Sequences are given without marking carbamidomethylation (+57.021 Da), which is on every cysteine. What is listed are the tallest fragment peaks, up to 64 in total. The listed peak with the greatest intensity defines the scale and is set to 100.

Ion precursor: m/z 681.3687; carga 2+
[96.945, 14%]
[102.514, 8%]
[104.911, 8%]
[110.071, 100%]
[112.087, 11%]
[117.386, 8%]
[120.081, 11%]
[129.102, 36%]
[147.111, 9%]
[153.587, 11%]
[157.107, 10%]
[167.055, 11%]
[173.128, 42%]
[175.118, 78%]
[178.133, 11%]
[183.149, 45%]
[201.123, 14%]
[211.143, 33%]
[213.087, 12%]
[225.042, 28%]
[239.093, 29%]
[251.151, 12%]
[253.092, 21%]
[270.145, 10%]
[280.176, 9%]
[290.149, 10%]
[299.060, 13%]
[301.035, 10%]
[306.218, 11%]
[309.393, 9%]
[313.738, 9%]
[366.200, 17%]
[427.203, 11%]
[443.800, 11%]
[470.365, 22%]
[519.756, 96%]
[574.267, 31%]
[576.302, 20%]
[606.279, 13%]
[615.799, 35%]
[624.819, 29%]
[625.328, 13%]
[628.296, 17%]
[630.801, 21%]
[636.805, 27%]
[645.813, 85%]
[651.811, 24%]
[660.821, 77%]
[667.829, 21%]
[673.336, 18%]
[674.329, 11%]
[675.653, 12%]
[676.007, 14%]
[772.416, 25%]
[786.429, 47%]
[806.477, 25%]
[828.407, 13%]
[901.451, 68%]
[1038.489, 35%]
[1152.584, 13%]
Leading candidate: IPLHDLVFHDR
Reliability: almost certain
Modified residues: none | Precursor mass error: -1.7 ppm | Backbone bonds with an ion: 10 of 10 | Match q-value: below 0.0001 | Protein's organism: Nitrospira moscoviensis | Measured neutral mass: 1360.723 Da | Residues the ladder does not order: none
Fragment matches: 110.071 = Imm-H, 112.087 = Imm-R-NH3, 120.081 = Imm-F, 157.107 = y1-H2O, 175.118 = y1, 183.149 = a2, 211.143 = b2, 251.151 = internal LH, 253.092 = internal HD, 290.149 = y2, 306.218 = b3-H2O, 427.203 = y3, 519.756 = y8++, 574.267 = y4, 576.302 = y9++, 624.819 = y10++, 673.336 = y5, 786.429 = y6, 901.451 = y7

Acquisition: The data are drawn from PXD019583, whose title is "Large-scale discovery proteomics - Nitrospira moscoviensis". The sample was taken from Nitrospira moscoviensis. Sample details: run type: fraction series; strain: M-1; genome: NZ_CP011801.1; material: cells; medium: NOB mineral salts medium with nitrite; setting: membrane bioreactor, steady state; extract: soluble protein fraction, high pH reversed-phase fractionated; fraction: high pH fraction 6. The digestion used trypsin. Data were collected on Q Exactive.